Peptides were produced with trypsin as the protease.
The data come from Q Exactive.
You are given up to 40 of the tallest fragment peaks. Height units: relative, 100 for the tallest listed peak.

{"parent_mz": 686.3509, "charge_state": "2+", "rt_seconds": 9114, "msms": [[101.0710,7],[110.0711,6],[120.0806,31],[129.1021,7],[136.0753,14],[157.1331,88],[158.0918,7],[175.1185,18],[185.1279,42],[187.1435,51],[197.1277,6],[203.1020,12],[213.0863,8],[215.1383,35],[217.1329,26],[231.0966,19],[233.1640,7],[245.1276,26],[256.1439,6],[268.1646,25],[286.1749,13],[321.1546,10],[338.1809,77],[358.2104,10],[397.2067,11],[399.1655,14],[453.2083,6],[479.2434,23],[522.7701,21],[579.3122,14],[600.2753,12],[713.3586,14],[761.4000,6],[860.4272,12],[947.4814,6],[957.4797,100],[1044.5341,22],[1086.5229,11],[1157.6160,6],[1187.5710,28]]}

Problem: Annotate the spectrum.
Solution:
| m/z | ion |
|---|---|
| 175.1185 | y1+ +R |
| 338.1809 | y2+ +Y |
| 453.2083 | y3+ +D |
| 600.2753 | y4+ +F |
| 713.3586 | y5+ +L |
| 860.4272 | y6+ +F |
| 957.4797 | y7+ +P |
| 479.2434 | y7++ |
| 1086.5229 | y8+ +E |
| 1187.5710 | y9+ +T |
| 185.1279 | b2+ +AI |
| 286.1749 | b3+ +T |
| 158.0918 | y1-NH3+ |
| 321.1546 | y2-NH3+ |
| 268.1646 | b3-H2O+ |
| 397.2067 | b4-H2O+ |
| 157.1331 | a2+ |
| 187.1435 | int(IT-CO) |
| 197.1277 | int(IT-H2O) |
| 203.1020 | int(TE-CO) |
| 213.0863 | int(TE-H2O) |
| 215.1383 | int(IT) |
| 217.1329 | int(PF-CO) |
| 231.0966 | int(TE) |
| 245.1276 | int(PF) |
| 358.2104 | int(PFL) |
| 120.0806 | immonium F |
| 136.0753 | immonium Y |

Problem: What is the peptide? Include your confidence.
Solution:
1) AITEPFLFDYR | 0.99

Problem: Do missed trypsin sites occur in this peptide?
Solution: Missed cleavages: none.

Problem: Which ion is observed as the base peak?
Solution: The peak at m/z 957.4797 is assigned to y7+, which represents the last 7 residues (PFLFDYR), charge 1+.